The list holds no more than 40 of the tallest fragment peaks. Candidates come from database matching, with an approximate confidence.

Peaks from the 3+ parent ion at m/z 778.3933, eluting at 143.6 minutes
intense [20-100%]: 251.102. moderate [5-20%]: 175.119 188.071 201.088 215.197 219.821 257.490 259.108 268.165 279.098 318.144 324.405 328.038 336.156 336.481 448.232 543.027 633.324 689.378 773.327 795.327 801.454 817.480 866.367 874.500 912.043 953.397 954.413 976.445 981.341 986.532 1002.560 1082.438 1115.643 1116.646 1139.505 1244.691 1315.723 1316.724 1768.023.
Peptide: DYSGFYATIAELQGKIQEATK - 0.90
PTMs: none
Precursor mass error: -0.3 ppm
Share of listed intensity explained: 43%
Cleavages seen: 8 of 20
Observed mass: 2332.158 Da
Peak assignments:
251.10: a_2
279.10: b_2
318.14: internal YAT-H2O
336.16: internal YAT
689.38: y_6
817.48: y_7
874.50: y_8
1002.56: y_9
1115.64: y_10
1244.69: y_11
1315.72: y_12
1316.72: y_12 iso1

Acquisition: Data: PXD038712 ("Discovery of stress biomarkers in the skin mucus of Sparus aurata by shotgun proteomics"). Species of origin: Sparus aurata. Sample details: material: skin mucus; treatment: hypoxia. For digestion, trypsin was used. Data acquired on Q Exactive.